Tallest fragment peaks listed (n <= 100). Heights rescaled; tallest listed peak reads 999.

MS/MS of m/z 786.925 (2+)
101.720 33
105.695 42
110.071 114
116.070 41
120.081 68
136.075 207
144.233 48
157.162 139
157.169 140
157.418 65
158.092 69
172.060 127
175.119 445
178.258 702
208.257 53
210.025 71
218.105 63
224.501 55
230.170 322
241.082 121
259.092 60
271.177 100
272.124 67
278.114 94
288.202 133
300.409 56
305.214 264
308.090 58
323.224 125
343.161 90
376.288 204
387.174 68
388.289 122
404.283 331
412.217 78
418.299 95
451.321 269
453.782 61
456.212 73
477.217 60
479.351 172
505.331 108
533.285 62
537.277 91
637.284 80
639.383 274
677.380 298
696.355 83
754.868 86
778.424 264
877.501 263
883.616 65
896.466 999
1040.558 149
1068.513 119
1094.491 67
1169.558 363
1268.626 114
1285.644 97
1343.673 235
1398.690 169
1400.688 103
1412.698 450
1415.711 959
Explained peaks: 175.12 (y1 +R), 288.20 (y2 +L), 533.29 (y4 +NM), 696.36 (y5 +Y), 896.47 (y7 +TV), 1068.51 (y9 +GD), 1169.56 (y10 +T), 404.28 (b1 +[TMTpro]-V), 505.33 (b2 +T), 677.38 (b4 +GD), 778.42 (b5 +T), 877.50 (b6 +V), 1040.56 (b7 +Y), 1285.64 (b9 +NM), 158.09 (y1-NH3), 271.18 (y2-NH3), 1268.63 (b9-NH3), 376.29 (a1), 278.11 (internal-YN), 136.08 (immonium Y), 305.21 (whole tag)
Top hit: [TMTpro]-VTGDTVYNMLR [confident]
Modified residues: a TMTpro tag on the N-terminus | Chemical formula: C62[13C]7H114N16[15N]2O21S | Monoisotopic mass: 1571.8302 Da | Matched intensity: 43% | Bond coverage: 8 of 10 | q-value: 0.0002 | Protein: Spliceosome-associated protein CWC27 homolog (Cwc27, Q3TKY6) | Residues: 133-143

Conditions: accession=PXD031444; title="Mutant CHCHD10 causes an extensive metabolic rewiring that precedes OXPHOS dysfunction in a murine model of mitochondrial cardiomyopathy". Taxon: Mus musculus. The sample: material: heart. Proteins were proteolysed with trypsin. The mass spectrometer used was Orbitrap Fusion Lumos, with HCD as the fragmentation method.